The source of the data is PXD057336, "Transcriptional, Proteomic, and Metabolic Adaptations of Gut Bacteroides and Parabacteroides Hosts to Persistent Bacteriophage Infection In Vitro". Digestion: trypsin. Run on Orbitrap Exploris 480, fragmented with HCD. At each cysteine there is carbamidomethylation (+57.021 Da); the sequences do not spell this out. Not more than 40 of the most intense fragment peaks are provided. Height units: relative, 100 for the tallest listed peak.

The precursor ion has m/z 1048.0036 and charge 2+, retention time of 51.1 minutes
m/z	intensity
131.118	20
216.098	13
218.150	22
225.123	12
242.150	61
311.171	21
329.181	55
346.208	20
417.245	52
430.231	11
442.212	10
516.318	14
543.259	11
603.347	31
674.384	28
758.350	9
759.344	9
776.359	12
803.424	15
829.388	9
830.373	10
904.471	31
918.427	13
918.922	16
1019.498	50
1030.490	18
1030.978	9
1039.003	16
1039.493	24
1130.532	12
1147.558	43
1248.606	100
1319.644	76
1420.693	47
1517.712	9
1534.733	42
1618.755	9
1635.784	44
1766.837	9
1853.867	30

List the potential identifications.
IQSMTNTATQDTEASVAQAK (very high)

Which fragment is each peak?
internal QS 216.098
y2 218.150
b2-NH3 225.123
b2 242.150
b3-H2O 311.171
b3 329.181
y3 346.208
y4 417.245
b4-H2O 442.212
y5 516.318
b5-H2O 543.259
y6 603.347
y7 674.384
b7-H2O 758.350
b7 776.359
y8 803.424
b8-H2O 829.388
b8-NH3 830.373
y9 904.471
y18-H2O^2 918.427
y18-NH3^2 918.922
y10 1019.498
p-H2O^2 1039.003
p-NH3^2 1039.493
y11-NH3 1130.532
y11 1147.558
y12 1248.606
y13 1319.644
y14 1420.693
y15-NH3 1517.712
y15 1534.733
y16-NH3 1618.755
y16 1635.784
y17 1766.837
y18 1853.867

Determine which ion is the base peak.
The peak at m/z 1248.606 is y12: the last 12 residues (TQDTEASVAQAK), charge 1+.

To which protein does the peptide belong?
4-hydroxy-3-methylbut-2-en-1-yl diphosphate synthase (flavodoxin) (ispG, A0A6N2WAY4, Bacteroides intestinalis), residues 29 to 48.